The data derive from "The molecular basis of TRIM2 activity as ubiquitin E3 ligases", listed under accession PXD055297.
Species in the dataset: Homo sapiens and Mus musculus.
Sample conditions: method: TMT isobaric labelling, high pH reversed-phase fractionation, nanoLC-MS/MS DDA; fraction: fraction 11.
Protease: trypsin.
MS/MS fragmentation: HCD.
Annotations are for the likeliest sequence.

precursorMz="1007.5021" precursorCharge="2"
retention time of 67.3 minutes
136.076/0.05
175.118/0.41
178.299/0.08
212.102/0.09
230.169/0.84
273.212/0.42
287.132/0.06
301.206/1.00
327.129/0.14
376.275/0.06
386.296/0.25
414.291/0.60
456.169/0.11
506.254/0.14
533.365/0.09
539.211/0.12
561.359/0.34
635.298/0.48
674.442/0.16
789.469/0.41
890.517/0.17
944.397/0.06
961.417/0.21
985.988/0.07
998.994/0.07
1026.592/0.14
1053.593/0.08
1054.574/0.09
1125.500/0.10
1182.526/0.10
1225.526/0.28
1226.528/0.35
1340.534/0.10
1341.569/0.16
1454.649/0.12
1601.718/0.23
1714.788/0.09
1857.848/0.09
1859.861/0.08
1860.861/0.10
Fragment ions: 136.076 imm. Y | 175.118 y1 | 212.102 int PN | 230.169 whole tag | 273.212 a1 | 287.132 y2-NH3 | 301.206 b1 | 327.129 int PND | 386.296 a2 | 414.291 b2 | 456.169 int PNDE | 506.254 y4 | 533.365 a3 | 561.359 b3 | 635.298 y5 | 674.442 b4 | 789.469 b5 | 890.517 b6 | 944.397 y8-NH3 | 961.417 y8 | 998.994 precursor-NH3^2 | 1225.526 y10 | 1226.528 y10 13C
Call: [TMT6plex]-AIFLDTYPNDETTER
Conf.: 0.99
Chemical formula: C86[13C]4H137N20[15N]O31; Neutral mass: 2012.990 Da; Peptide ends: one end was not made by the enzyme; Residues whose order the peaks leave open: P8-D10, T12-E14